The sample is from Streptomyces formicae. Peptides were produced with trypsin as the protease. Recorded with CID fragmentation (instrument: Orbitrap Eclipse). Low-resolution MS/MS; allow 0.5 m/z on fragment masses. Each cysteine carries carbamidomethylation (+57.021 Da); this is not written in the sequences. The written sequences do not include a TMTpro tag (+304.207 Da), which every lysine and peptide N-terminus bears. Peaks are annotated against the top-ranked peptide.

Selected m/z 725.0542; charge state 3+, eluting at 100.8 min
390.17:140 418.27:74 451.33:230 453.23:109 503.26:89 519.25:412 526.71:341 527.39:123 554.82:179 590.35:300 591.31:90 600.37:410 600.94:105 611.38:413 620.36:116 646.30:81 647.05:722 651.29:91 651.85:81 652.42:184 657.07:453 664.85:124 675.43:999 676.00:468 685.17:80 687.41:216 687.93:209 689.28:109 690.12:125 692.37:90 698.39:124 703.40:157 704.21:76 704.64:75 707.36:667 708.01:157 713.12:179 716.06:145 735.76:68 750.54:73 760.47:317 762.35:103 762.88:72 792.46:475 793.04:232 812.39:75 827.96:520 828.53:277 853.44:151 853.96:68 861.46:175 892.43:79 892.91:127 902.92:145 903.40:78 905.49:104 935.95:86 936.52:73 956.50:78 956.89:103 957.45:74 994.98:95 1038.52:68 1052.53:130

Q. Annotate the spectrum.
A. y3 (390.17); b2-H2O (503.26); y4 (519.25); y5 (590.35); y5 isotope (591.31); b8++ (600.37); b9++ (657.07); b10-H2O++ (698.39); y6 (703.40); y6 isotope (704.21); b10++ (707.36); y7 (760.47); b12++ (792.46); b13++ (827.96); y8 (861.46); b14++ (892.43); b6 (905.49); b15++ (935.95); y9-H2O (956.50); b7 (1052.53)

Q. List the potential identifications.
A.
  SEGVEVFFLTGLAESQR: secure, 99%